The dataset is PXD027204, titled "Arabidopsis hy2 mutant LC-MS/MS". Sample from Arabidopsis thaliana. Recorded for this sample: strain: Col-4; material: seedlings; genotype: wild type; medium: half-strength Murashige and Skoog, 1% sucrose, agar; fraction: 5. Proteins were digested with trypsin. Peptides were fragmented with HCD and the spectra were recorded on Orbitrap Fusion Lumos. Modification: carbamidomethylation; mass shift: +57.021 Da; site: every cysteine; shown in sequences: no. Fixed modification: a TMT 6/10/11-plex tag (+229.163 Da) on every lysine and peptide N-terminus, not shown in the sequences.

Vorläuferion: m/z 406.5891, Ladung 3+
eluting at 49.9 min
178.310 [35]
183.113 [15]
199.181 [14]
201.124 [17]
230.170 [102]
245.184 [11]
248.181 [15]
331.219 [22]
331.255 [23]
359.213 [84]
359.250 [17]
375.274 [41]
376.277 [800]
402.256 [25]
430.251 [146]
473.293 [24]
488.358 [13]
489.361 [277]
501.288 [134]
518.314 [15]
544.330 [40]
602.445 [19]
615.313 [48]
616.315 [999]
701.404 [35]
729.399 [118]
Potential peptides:
1. EAADLIK, probability 95%
Modifications: only the fixed ones
Molecular formula: C49[13C]8H98N10[15N]2O16
Theoretical neutral mass: 1216.7433 Da
Error: +1.8 ppm
Share of listed intensity explained: 91%
Backbone bonds with an ion: 6 of 6
Neutral mass: 1216.745 Da
Order not shown by the fragments: none
Peaks accounted for:
| m/z | ion |
|---|---|
| 376.28 | y1 |
| 489.36 | y2 |
| 245.18 | y2 2+ |
| 602.45 | y3 |
| 359.21 | b1 |
| 430.25 | b2 |
| 501.29 | b3 |
| 616.32 | b4 |
| 729.40 | b5 |
| 359.25 | y1-NH3 |
| 331.22 | a1 |
| 402.26 | a2 |
| 473.29 | a3 |
| 701.40 | a5 |
| 230.17 | tag ion |